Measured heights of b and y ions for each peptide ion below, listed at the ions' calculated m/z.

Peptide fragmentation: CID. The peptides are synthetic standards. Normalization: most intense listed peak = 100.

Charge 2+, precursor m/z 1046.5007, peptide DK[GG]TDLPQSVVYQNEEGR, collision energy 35
358.17 4 b2
361.18 2 y3
459.22 5 b3
490.23 3 y4
574.25 7 b4
604.27 12 y5
687.33 27 b5
703.34 2 y12++
732.33 12 y6
759.88 1 y13++
895.39 54 y7
912.44 5 b7
994.46 42 y8
999.47 4 b8
1093.53 8 y9
1098.54 15 b9
1180.56 18 y10
1197.61 22 b10
1308.62 3 y11
1360.67 8 b11
1405.67 100 y12
1488.73 6 b12
1518.75 16 y13
1602.78 1 b13
1633.78 6 y14
1731.82 2 b14
1734.83 7 y15
1860.86 2 b15

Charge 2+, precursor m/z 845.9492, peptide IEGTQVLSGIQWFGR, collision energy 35
243.13 2 b2
300.16 2 b3
379.21 13 y3
401.20 3 b4
475.75 1 y8++
529.26 7 b5
532.29 1 y9++
565.29 44 y4
581.82 1 y10++
628.33 20 b6
645.85 3 y11++
693.35 50 y5
696.38 7 y12++
724.89 10 y13++
741.41 26 b7
789.41 11 y14++
806.43 15 y6
828.45 50 b8
863.45 68 y7
885.47 6 b9
950.48 100 y8
998.55 24 b10
1063.57 90 y9
1126.61 17 b11
1162.64 34 y10
1290.70 12 y11
1312.69 10 b12
1391.74 3 y12
1448.76 8 y13
1459.76 15 b13
1516.78 5 b14

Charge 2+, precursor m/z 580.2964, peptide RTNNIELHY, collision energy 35
319.14 25 y2
364.69 2 b6++
421.23 1 b7++
432.22 16 y3
486.24 3 b4
489.76 81 b8++
561.27 4 y4
599.33 7 b5
728.37 47 b6
841.45 100 b7
978.51 2 b8

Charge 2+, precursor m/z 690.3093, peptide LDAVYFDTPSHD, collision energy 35
229.12 9 b2
271.10 3 y2
300.16 19 b3
358.14 2 y3
399.22 20 b4
455.19 32 y4
491.20 2 y8++
540.74 3 y9++
556.24 19 y5
562.29 19 b5
576.25 6 y10++
623.79 14 b11++
633.77 6 y11++
671.26 30 y6
709.36 11 b6
818.33 64 y7
824.38 14 b7
925.43 22 b8
981.39 100 y8
1080.46 10 y9
1151.50 11 y10

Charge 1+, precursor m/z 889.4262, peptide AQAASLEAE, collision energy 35
271.14 2 b3
342.18 2 b4
429.21 3 b5
461.22 2 y4
542.29 29 b6
548.26 9 y5
619.29 9 y6
671.34 65 b7
690.33 18 y7
742.37 100 b8

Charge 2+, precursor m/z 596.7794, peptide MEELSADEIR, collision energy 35
175.12 3 y1
261.09 37 b2
288.20 13 y2
345.67 1 y6++
390.13 39 b3
417.25 12 y3
466.74 2 y8++
503.22 35 b4
531.26 3 y9++
532.27 25 y4
590.25 2 b5
603.31 15 y5
661.29 7 b6
690.34 100 y6
776.31 5 b7
803.43 44 y7
905.36 5 b8
932.47 75 y8
1018.44 5 b9
1061.51 9 y9

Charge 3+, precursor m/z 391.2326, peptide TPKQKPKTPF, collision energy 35
166.09 29 y1
199.11 12 b2
263.14 41 y2
292.18 65 b5++
295.17 100 y5++
327.20 47 b3
364.19 18 y3
404.76 35 b7++
455.26 65 b4
487.30 35 y8++
503.81 76 b9++
535.82 35 y9++
583.36 24 b5
589.33 71 y5

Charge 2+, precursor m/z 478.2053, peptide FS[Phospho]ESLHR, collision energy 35
175.12 66 y1
312.18 100 y2
315.07 39 b2
321.17 32 y5++
404.67 43 y6++
425.26 14 y3
444.12 8 b3
512.29 78 y4
641.34 44 y5
644.23 1 b5
781.29 20 b6
808.33 2 y6

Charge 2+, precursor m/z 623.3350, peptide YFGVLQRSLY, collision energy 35
182.08 4 y1
295.17 5 y2
311.14 27 b2
368.16 17 b3
382.20 5 y3
390.22 2 y6++
432.74 2 b7++
439.76 8 y7++
467.23 37 b4
468.27 11 y8++
476.26 15 b8++
532.80 100 b9++
538.30 27 y4
541.80 10 y9++
580.31 19 b5
666.36 33 y5
708.37 10 b6
779.44 64 y6
864.47 10 b7
878.51 5 y7
935.53 60 y8
951.50 16 b8
1064.59 23 b9
1082.60 1 y9

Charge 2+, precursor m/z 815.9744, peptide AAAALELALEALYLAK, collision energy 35
285.16 2 b4
331.23 12 y3
398.24 3 b5
494.30 100 y4
496.29 2 y9++
527.28 6 b6
552.84 8 y10++
607.38 30 y5
640.37 18 b7
673.90 2 y12++
678.42 32 y6
711.40 41 b8
780.46 1 y15++
807.46 37 y7
824.49 3 b9
920.55 41 y8
953.53 34 b10
991.58 24 y9
1024.57 42 b11
1104.67 7 y10
1137.65 87 b12
1233.71 15 y11
1300.71 36 b13
1346.79 4 y12
1413.80 9 b14
1484.84 13 b15

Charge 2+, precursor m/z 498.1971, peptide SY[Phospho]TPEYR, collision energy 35
175.12 3 y1
282.64 1 y4++
331.07 81 b2
333.17 2 y5++
338.18 35 y2
432.12 70 b3
467.22 4 y3
564.28 97 y4
658.21 13 b5
665.33 100 y5
821.28 2 b6
908.35 2 y6

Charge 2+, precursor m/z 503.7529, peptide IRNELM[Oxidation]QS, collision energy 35
234.11 14 y2
270.19 9 b2
381.14 26 y3
387.20 17 b6++
447.21 9 y7++
451.23 100 b7++
494.23 100 y4
513.28 9 b4
626.36 40 b5
737.31 9 y6
773.40 57 b6